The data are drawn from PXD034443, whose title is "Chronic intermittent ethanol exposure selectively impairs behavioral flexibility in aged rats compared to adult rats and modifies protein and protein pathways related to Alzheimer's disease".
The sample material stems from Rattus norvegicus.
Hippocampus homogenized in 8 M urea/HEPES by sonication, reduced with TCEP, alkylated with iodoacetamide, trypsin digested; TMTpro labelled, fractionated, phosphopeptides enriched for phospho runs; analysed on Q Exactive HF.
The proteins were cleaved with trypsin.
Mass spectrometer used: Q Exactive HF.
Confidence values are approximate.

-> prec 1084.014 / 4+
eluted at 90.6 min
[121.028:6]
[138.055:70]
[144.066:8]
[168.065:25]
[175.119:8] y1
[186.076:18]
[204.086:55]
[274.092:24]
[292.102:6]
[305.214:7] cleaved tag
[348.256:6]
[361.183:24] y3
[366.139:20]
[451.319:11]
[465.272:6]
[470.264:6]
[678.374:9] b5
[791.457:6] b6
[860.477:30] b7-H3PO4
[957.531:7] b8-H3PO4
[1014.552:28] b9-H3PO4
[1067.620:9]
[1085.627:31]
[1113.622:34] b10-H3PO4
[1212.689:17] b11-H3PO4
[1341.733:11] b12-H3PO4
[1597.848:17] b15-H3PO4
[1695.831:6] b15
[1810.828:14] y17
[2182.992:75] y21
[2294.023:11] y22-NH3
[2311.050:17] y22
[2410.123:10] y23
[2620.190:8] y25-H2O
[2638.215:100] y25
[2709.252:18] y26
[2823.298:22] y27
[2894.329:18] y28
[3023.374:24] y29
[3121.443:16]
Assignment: (+304.21)-GTAGSLS(+79.97)PGVVEANAPMVQPSTSPGPAQEEAGENRVDGER
Reliability: 90%
Alternative assignments: nothing close
Modifications: a TMTpro tag on the N-terminus and phosphorylation on S7
Molecular formula: C170[13C]7H288N51[15N]2O69PS
Calculated mass: 4332.0290 Da
Matched intensity: 62%
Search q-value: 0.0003
Protein match: NHS-like 1 (Nhsl1, A0A8I6ASC1)
Species: Rattus norvegicus
Measured neutral mass: 4332.027 Da